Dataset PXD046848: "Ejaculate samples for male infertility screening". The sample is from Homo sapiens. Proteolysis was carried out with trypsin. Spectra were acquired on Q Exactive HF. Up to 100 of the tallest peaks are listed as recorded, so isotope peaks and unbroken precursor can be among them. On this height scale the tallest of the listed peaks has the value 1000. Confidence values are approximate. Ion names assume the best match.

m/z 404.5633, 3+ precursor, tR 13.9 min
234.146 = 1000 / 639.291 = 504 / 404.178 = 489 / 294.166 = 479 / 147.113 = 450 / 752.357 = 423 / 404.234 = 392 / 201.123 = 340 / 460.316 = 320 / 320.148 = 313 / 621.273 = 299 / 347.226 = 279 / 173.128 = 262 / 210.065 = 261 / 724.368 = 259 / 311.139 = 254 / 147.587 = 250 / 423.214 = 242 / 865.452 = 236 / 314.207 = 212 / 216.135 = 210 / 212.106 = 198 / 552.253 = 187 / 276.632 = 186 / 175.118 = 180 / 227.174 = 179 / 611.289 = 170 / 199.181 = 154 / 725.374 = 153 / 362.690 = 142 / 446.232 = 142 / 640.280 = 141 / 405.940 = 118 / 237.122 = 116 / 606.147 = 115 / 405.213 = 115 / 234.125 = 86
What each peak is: 147.113: y1+ | 234.146: y2+ | 347.226: y3+ | 460.316: y4+ | 294.166: b2+ | 147.587: b2++ | 423.214: b3+ | 212.106: b3++ | 552.253: b4+ | 276.632: b4++ | 639.291: b5+ | 320.148: b5++ | 752.357: b6+ | 865.452: b7+ | 216.135: y2-H2O+ | 621.273: b5-H2O+ | 311.139: b5-H2O++ | 611.289: a5+ | 173.128: int SI-CO | 199.181: int IL-CO | 201.123: int SI | 227.174: int IL | 314.207: int SIL
Sequence: RHEESILLSK
Match probability: 99%
Runners-up: -
Modifications: none
Mass error: +0.9 ppm
Matched intensity: 73%
From protein: Protein SPATA31F3 (SPATA31F3, A6NFA0)
Residues: 274-283
Observed mass: 1210.668 Da
Residues whose order the peaks leave open: R1-H2